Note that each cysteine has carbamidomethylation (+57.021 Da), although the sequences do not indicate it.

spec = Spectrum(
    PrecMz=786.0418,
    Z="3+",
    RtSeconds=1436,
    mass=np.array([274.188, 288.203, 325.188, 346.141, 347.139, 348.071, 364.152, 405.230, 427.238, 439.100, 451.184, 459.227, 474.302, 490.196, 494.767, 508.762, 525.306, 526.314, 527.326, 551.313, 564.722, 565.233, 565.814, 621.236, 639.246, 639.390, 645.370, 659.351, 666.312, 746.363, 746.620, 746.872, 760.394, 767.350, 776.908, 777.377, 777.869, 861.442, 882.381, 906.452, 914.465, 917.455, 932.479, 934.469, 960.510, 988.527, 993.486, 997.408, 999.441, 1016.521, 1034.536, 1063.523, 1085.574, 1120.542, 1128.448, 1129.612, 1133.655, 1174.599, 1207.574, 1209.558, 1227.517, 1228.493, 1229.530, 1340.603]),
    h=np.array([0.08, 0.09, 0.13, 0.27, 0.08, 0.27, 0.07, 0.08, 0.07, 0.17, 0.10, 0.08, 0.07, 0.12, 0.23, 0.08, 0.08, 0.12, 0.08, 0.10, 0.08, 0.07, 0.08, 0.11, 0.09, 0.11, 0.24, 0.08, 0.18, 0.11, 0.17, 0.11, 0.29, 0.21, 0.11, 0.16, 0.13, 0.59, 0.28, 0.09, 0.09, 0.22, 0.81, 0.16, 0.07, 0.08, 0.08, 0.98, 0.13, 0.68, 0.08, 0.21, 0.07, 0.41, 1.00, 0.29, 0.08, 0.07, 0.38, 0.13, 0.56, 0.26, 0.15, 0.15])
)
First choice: VKQTMAGSGGVIVMDDTTCMVR, probability 99%
Calculated mass: 2355.1055 Da
Share of listed intensity explained: 43%
Cleavages seen: 11 of 21
Protein match: NADH-quinone oxidoreductase subunit F (MXAN_1085, Q1DDC8)
Observed mass: 2355.104 Da
Residues whose order the peaks leave open: V1-A6, G7-G10, T18-C19, V21-R22
Peaks accounted for:
274.188 y2
346.141 int. VMD
347.139 int. MAGS
405.230 y3
459.227 b10(2+)
490.196 y8-H2O(2+)
508.762 b11(2+)
564.722 y9(2+)
659.351 b6
666.312 y5
767.350 y6
882.381 y7
917.455 b10
988.527 a11
997.408 y8
1016.521 b11
1128.448 y9
1129.612 b12
1227.517 y10
1340.603 y11
Likely co-fragmented peptide: DTFSGMATDGNSVLR/2 at m/z 785.86, with y2 288.203, b3 364.152, b4 451.184, y4 474.302, b6 639.246, y6 645.370, y7 760.394, y8 861.442, y9 932.479, y10 1063.523, y11 1120.542, y12 1207.574

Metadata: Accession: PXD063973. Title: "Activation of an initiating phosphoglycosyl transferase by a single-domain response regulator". The sample derives from Myxococcus xanthus DK 1622. Conditions of this sample: strain: DK1622 background; material: cells. The protease here was trypsin. Instrument = Orbitrap Exploris 480; fragmentation = HCD.